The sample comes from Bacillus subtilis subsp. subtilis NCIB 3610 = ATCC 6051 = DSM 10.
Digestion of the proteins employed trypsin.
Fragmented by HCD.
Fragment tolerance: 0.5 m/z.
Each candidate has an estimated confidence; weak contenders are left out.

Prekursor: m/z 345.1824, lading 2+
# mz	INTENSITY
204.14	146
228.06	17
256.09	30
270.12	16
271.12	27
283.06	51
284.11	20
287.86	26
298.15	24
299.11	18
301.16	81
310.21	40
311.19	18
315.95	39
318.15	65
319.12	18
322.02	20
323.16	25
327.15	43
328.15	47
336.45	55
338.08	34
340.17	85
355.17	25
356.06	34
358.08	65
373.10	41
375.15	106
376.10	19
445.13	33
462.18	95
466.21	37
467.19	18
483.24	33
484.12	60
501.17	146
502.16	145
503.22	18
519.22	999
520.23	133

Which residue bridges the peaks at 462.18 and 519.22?
Difference 57.04, in line with glycine (G) (residue mass 57.02).

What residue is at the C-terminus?
K, that is, lysine.

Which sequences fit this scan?
  GIGSGNGK: very strong

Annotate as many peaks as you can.
519.22 (y6+), 501.17 (y6-H2O+), 204.14 (y2+), 520.23 (y6+ M+1), 375.15 (y4+), 462.18 (y5+), 301.16 (y3-NH3+), 318.15 (y3+), 376.10 (y4+ M+1)